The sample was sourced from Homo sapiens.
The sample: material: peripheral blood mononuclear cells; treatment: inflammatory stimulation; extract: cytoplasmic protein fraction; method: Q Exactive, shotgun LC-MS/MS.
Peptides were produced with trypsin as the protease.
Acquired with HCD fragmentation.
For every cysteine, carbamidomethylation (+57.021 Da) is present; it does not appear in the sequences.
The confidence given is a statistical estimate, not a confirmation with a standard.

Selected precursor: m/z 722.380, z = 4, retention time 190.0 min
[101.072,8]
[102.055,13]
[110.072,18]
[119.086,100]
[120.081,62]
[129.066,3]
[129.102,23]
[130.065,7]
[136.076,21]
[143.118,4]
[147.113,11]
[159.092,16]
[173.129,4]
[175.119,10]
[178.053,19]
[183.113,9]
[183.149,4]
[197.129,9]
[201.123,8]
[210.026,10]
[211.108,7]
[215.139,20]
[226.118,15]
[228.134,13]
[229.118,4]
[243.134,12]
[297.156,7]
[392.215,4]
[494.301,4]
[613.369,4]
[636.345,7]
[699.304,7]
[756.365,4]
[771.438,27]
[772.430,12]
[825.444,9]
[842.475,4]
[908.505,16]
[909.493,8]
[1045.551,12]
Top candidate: LNPQASWEFEAEILVLHHPTTISPR picked at isotope +1 (prob. 90%)
PTMs: none
Explained intensity: 38%
Organism: Homo sapiens
Measured neutral mass: 2885.491 Da (M+1 peak)
Order not shown by the fragments: L1-N2, P3-E10, A11-L16, P19-P24
Peak identities: imm Q (101.07); imm E (102.06); imm H (110.07); imm F (120.08); imm W (159.09); y1 (175.12); b2-NH3 (211.11); b2 (228.13); internal PQA (297.16); y7 (771.44); y15++ (842.48); y8 (908.51); y9 (1045.55)